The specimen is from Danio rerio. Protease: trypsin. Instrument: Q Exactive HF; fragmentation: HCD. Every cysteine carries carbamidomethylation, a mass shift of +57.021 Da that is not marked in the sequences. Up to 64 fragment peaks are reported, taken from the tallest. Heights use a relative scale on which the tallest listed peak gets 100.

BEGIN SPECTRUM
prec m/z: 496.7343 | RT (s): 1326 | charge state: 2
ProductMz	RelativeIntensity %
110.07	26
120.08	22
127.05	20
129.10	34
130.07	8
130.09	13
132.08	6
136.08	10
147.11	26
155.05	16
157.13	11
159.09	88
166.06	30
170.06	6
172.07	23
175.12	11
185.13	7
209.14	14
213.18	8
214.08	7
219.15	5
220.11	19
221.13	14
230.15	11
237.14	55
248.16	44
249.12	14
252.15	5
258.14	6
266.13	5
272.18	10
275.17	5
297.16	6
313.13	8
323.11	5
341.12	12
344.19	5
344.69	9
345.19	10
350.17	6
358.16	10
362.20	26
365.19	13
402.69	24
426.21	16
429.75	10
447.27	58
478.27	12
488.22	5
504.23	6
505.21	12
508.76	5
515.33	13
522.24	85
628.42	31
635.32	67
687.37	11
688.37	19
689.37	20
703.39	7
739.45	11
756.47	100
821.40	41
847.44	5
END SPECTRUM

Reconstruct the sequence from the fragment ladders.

Given a precursor m/z of 496.7343 and a charge of 2+, the neutral mass equals 991.454 Da.

Here is the y series, read from the C-terminus and starting from water plus a proton (19.018):
y1 147.11: +128.09 = K
y2 275.17: +128.06 = Q
y3 362.20: +87.03 = S
y4 522.24: +160.04 = C(+57.02)
y5 635.32: +113.08 = L/I
y6 821.40: +186.08 = W
Spacing between the final y ion and MH+: 171.06 = a mass that would fit G + N

b series, reading in from the N-terminus, initial value a proton (1.007):
b2 172.07: +171.06 = a mass that would fit G + N
b3 358.16: +186.09 = W

Combined: [171.06]WLCSQK. These steps give only the mass of each gap. L stands for leucine or isoleucine, which have the same mass.

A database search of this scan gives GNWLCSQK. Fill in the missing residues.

The gap of 171.06 is GN, calculated 171.064.
Whole peptide: calculated 991.455 Da, measured 991.454.

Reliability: 99%
Peak annotations: y1-H2O at 129.10, y1-NH3 at 130.09, y1 at 147.11, b2-NH3 at 155.05, immonium W at 159.09, b2 at 172.07, y2-NH3 at 258.14, y2 at 275.17, b3-NH3 at 341.12, b3 at 358.16, y3 at 362.20, y6-NH3(2+) at 402.69, parent-NH3(2+) at 488.22, y4-H2O at 504.23, y4-NH3 at 505.21, y4 at 522.24, y5 at 635.32, y6 at 821.40